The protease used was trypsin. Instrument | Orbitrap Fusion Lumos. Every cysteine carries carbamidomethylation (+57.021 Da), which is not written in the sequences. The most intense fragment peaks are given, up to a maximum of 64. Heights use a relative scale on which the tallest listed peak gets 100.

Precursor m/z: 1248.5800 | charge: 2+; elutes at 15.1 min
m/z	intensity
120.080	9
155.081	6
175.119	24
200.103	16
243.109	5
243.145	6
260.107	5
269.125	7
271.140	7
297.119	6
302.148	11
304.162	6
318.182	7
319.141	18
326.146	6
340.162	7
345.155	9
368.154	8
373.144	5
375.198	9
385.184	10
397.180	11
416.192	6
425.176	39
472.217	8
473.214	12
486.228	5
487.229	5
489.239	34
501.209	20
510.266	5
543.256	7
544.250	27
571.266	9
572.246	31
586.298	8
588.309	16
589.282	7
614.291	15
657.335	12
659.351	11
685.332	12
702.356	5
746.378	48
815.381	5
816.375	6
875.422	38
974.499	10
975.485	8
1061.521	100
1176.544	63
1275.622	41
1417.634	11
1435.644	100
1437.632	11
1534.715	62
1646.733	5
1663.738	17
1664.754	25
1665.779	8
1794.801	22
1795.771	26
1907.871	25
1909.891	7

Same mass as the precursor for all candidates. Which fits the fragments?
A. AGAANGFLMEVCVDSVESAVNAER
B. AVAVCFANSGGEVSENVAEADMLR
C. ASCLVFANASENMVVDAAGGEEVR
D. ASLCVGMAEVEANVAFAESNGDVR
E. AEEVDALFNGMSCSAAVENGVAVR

A = AGAANGFLMEVCVDSVESAVNAER. Matched b and y ions by option: 22 for A, 2 for B, 3 for C, 1 for D and 2 for E.

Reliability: very high
Marked peaks: 120.080 Imm-F, 175.119 y1, 200.103 b3, 243.109 int. ANG, 243.145 a4, 260.107 int. VC, 271.140 b4, 304.162 y2, 318.182 int. GFL, 319.141 int. NGF, 368.154 b5-NH3, 375.198 y3, 385.184 b5, 425.176 b6-NH3, 472.217 y4-NH3, 489.239 y4, 571.266 b7-H2O, 572.246 b7-NH3, 588.309 y5, 589.282 b7, 659.351 y6, 685.332 b8-NH3, 702.356 b8, 746.378 y7, 815.381 b9-H2O, 816.375 b9-NH3, 875.422 y8, 974.499 y9, 1061.521 b11, 1176.544 y11, 1275.622 y12, 1417.634 b14-H2O, 1435.644 b14, 1534.715 y14, 1646.733 y15-NH3, 1663.738 y15, 1664.754 y15 iso1, 1794.801 y16, 1907.871 y17